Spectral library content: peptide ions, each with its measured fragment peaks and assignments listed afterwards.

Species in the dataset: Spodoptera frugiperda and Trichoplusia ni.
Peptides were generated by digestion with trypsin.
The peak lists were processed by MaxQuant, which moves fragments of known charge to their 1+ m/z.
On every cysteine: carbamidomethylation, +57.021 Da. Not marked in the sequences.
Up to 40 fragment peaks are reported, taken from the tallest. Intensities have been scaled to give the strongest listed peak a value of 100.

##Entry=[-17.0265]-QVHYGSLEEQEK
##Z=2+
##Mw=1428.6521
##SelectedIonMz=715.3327
Ion m/z;I(rel);assignment
129.10;8;y1-H2O+
130.09;9;y1-NH3+
136.16;4;
147.11;19;y1+
178.21;30;
320.17;23;a3+
333.52;5;
348.17;71;b3+
483.23;7;
568.25;6;b5+
610.28;9;y10++
619.29;6;
655.27;7;b6+
694.87;6;
697.44;6;
698.43;27;
750.35;6;b7-H2O+
759.39;11;
823.90;5;
897.41;9;b8+
919.43;39;y8+
987.53;6;
1026.44;9;b9+
1082.50;57;y9+
1429.64;100;
END
Probability correct: 99%

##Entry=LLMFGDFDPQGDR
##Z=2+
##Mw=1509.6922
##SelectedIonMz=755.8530
Ion m/z;I(rel);assignment
120.08;4;imm. F
122.36;1;
167.08;1;
169.13;3;
175.12;13;y1+
175.13;1;
178.26;2;
197.13;2;
199.18;18;a2+
227.18;29;b2+
228.52;2;
245.13;2;
251.12;11;int. MF-CO
251.15;2;
261.13;1;
275.89;1;
279.11;2;int. MF
287.56;2;
289.09;2;
347.98;2;
354.93;2;
358.22;2;b3+
381.36;2;
420.13;5;
467.30;3;
484.32;100;
555.25;3;
559.29;2;
572.28;72;y5+
577.26;2;
687.31;5;y6+
738.42;2;
834.38;13;y7+
860.46;10;
949.41;8;y8+
959.52;3;
1006.42;40;y9+
1153.49;41;y10+
1284.53;12;y11+
1370.28;2;
END
Probability correct: 99%

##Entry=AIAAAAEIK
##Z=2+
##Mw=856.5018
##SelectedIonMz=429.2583
Ion m/z;I(rel);assignment
129.10;3;y1-H2O+
130.09;2;y1-NH3+
143.08;7;int. AA
147.11;6;y1+
149.05;4;
157.13;98;a2+
167.06;7;
169.10;2;
185.13;32;b2+
201.09;4;int. AE
214.12;10;int. AAA
225.04;2;
242.19;2;y2-H2O+
256.16;11;b3+
260.20;19;y2+
272.12;11;int. AAE
285.16;10;int. AAAA
314.17;4;
325.15;3;
341.02;5;
341.22;4;
343.00;2;
343.16;15;int. AAAE
359.03;66;
369.18;3;
371.23;7;y3-H2O+
385.21;3;int. AAEI
386.20;6;
389.24;6;y3+
396.19;3;
414.20;27;
438.23;2;
456.25;6;
460.28;11;y4+
482.26;3;
499.29;4;
527.28;6;
531.31;20;y5+
602.35;27;y6+
673.39;100;y7+
END
Probability correct: 99%